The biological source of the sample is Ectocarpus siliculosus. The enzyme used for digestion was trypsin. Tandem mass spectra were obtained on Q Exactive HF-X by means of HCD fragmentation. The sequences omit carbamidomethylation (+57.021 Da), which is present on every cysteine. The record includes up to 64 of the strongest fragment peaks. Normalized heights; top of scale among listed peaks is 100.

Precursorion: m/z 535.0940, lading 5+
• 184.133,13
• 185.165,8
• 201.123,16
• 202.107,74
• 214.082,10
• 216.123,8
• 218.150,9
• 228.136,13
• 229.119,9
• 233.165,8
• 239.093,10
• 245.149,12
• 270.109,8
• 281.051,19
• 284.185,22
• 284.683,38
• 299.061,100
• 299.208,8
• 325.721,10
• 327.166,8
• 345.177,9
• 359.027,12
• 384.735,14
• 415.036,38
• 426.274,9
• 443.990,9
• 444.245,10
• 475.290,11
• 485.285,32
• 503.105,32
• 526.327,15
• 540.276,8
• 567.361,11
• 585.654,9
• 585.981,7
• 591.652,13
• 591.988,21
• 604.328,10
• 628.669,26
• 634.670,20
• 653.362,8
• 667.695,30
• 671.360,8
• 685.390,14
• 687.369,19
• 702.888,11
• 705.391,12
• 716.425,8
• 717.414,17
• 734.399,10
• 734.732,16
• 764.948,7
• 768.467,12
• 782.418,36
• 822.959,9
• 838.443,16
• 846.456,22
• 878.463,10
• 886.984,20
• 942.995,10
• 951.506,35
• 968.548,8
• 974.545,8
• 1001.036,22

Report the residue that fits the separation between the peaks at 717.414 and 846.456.
The gap amounts to 129.042; the matching residue is glutamate (E) at residue mass 129.043.

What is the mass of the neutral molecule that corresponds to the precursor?
2670.434 Da = 5 × (m/z − 1.00728).

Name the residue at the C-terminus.
It is lysine (K).

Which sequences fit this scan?
GLGVGSSLVEEDKLELAKELEEKAK
Confidence: 0.99
Not ruled out: nothing close

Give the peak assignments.
782.42 y21+++ | 951.51 y16++ | 667.70 y17+++ | 1001.04 y17++ | 846.46 y7 | 591.99 y15+++ isotope | 886.98 y15++ | 634.67 y16+++ | 717.41 y6 | 734.73 y19+++ isotope | 201.12 y2-NH3 | 591.65 y15+++ | 228.14 b3 | 705.39 y18+++ | 475.29 y4 | 604.33 y5 | 943.00 y16-NH3++ | 878.46 y15-NH3++ | 734.40 y19+++ | 218.15 y2 | 345.18 int. GSSL | 540.28 b7-H2O | 974.55 y8 | 653.36 b8-H2O | 764.95 y13++